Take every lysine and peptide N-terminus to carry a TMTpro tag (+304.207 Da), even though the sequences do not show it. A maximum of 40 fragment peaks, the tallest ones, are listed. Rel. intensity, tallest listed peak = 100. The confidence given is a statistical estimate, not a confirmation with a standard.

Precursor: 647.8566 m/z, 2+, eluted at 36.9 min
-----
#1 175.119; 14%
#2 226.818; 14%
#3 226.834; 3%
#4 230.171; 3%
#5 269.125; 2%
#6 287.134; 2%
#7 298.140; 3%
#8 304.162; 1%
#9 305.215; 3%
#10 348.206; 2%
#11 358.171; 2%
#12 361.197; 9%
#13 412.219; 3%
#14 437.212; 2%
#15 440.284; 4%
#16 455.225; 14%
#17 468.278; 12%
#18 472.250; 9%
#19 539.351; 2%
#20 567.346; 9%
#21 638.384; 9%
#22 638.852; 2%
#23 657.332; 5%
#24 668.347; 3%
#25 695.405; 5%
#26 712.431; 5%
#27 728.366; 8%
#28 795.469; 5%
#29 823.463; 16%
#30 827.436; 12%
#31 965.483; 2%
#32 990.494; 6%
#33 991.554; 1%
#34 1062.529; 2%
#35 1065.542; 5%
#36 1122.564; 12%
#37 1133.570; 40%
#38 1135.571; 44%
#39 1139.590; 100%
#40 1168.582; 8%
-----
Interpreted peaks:
175.119  y1+
304.162  y2+
472.250  y4+
657.332  y6+
728.366  y7+
827.436  y8+
468.278  b1+
567.346  b2+
638.384  b3+
695.405  b4+
823.463  b5+
991.554  b7+
287.134  y2-NH3+
358.171  y3-NH3+
455.225  y4-NH3+
440.284  a1+
539.351  a2+
795.469  a5+
638.852  precursor-H2O++
298.140  PAE internal
305.215  intact tag
Matches:
#1 YVAGQPAER (very strong)
Mods: only the fixed ones
Precursor mass error: -1.2 ppm
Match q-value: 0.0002
Observed mass: 1293.699 Da

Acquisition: The protease used was trypsin. Acquisition was done on Orbitrap Fusion Lumos.